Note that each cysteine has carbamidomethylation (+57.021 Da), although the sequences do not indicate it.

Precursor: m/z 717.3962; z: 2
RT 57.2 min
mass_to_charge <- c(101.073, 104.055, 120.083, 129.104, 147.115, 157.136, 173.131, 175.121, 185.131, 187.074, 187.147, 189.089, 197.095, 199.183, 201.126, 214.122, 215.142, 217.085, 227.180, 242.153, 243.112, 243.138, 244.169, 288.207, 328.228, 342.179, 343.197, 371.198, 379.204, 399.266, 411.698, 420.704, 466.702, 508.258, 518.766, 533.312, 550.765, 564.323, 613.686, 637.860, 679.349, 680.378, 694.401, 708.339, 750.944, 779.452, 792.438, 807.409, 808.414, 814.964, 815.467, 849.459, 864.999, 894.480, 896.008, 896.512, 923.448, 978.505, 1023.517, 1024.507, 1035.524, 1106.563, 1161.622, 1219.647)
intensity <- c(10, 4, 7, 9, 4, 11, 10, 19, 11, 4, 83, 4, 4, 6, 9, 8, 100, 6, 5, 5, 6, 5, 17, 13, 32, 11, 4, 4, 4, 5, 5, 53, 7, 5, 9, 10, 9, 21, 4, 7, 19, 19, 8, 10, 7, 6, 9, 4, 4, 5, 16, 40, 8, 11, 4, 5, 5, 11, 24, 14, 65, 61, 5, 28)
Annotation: y1 +R at 175.121, y2 +I at 288.207, y4 +FE at 564.323, y5 +D at 679.349, y6 +I at 792.438, y7 +G at 849.459, y8 +E at 978.505, y9 +G at 1035.524, y10 +A at 1106.563, y11 +L at 1219.647, b2 +TL at 215.142, b3 +L at 328.228, b4 +A at 399.266, a2 at 187.147, int(LA-CO) at 157.136, int(LA) at 185.131, int(GE) at 187.074, int(LL-CO) at 199.183, int(LL) at 227.180, int(LAG) at 242.153, int(EI) at 243.138, int(LAGE) at 371.198, immonium F at 120.083
Likeliest peptide: TLLAGEGIDFEIR
How sure: 0.99
Modified residues: none; Molecular formula: C64H104N16O21; Calculated mass: 1432.7562 Da; Protein match: NrdH-redoxin (BTBSAS_210026, A0A1D2L9A2); Position in protein: 20-32; Species: Brochothrix thermosphacta; Neutral mass: 1432.778 Da

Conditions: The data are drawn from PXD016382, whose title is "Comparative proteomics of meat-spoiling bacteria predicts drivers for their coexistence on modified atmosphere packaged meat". For digestion, trypsin was used. The peptide ions were fragmented by HCD; the mass spectrometer was Q Exactive HF-X.